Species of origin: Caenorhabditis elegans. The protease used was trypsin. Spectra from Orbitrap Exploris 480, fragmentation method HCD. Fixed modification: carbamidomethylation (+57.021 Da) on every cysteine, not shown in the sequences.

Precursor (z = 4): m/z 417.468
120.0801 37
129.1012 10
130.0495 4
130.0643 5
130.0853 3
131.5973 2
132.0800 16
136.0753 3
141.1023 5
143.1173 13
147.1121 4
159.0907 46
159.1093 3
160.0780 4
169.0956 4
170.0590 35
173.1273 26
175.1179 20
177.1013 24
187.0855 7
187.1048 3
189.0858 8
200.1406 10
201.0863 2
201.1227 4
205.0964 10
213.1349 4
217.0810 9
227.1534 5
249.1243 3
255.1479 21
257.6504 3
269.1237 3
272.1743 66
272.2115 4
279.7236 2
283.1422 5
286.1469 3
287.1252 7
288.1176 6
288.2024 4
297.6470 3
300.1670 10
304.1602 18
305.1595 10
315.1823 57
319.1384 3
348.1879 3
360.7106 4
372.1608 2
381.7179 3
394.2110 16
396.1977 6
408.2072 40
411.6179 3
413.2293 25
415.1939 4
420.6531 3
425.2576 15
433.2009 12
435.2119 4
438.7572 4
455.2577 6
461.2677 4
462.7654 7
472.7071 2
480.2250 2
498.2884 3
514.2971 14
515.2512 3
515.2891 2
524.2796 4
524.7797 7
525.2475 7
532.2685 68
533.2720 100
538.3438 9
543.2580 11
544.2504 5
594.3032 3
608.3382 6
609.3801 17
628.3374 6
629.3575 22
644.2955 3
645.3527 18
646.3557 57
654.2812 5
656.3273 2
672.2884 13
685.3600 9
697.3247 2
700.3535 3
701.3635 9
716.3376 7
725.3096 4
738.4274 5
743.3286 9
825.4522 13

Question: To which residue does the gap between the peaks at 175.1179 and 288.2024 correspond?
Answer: The interval measures 113.0845 and matches leucine or isoleucine (L/I), residue mass 113.0841.

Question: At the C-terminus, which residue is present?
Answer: Arginine [R].

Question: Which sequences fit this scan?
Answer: ERQEEAVSEAIHLR (99%)

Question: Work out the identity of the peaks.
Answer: {"175.1179": "y1", "213.1349": "y3^2+", "269.1237": "b2-17", "286.1469": "b2", "288.2024": "y2", "360.7106": "y6-18^2+", "396.1977": "b3-18", "413.2293": "y7^2+", "425.2576": "y3", "462.7654": "y8^2+", "498.2884": "y9^2+", "515.2512": "a4", "525.2475": "b4-18", "538.3438": "y4", "543.2580": "b4", "609.3801": "y5", "644.2955": "a5", "654.2812": "b5-18", "672.2884": "b5", "725.3096": "b6-18", "738.4274": "y6", "743.3286": "b6", "825.4522": "y7"}

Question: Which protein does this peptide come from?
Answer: Lamin-1 (lmn-1, Q21443), residues 290 to 303.

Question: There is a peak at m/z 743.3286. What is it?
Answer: The peak at m/z 743.3286 is b6: the first 6 residues (ERQEEA), charge 1+.